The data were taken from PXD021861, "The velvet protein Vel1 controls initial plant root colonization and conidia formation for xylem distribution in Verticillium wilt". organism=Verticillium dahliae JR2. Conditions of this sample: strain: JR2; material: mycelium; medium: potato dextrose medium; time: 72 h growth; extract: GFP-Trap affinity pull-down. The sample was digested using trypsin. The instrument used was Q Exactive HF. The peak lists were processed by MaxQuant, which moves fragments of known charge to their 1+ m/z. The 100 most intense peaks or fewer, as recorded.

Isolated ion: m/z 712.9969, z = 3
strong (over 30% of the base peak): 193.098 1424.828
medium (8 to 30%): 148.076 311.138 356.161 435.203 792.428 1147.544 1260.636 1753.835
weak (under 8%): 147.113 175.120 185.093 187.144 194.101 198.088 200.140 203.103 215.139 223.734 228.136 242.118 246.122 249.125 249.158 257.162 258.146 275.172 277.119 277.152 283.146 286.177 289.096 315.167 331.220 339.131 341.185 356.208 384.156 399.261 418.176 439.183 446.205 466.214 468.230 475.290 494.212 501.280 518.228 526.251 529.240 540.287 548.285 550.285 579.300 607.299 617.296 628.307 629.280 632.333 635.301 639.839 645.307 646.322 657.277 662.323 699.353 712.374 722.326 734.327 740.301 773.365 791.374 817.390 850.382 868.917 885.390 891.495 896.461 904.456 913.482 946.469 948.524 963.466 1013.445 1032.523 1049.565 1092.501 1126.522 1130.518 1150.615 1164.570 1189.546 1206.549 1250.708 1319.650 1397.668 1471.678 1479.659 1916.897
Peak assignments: 147.113 is y1 | 275.172 is y2 | 435.203 is y3 | 548.285 is y4 | 662.323 is y5 | 791.374 is y6 | 904.456 is y7 | 1032.523 is y8 | 1147.544 is y9 | 1260.636 is y10 | 1397.668 is y11 | 699.353 is y11^2 | 1753.835 is y15 | 1916.897 is y16 | 384.156 is b2 | 740.301 is b6 | 439.183 is b7^2 | 257.162 is y2-H2O | 258.146 is y2-NH3 | 418.176 is y3-NH3 | 645.307 is y5-NH3 | 773.365 is y6-H2O | 1130.518 is y9-NH3 | 868.917 is y15-NH3^2 | 193.098 is a1 | 356.161 is a2 | 194.101 is a1 13C
Candidate: [+57.0215]-YYGGNQHIDQIENLC[+57.0215]QK
Confidence in the match: 0.85
Formula: C91H137N27O31S
Calculated mass: 2135.9695 Da
Precursor mass error: -0.3 ppm
Species: Verticillium dahliae
Precursor neutral mass: 2135.969 Da
Stretches of unproven order: G3-Q6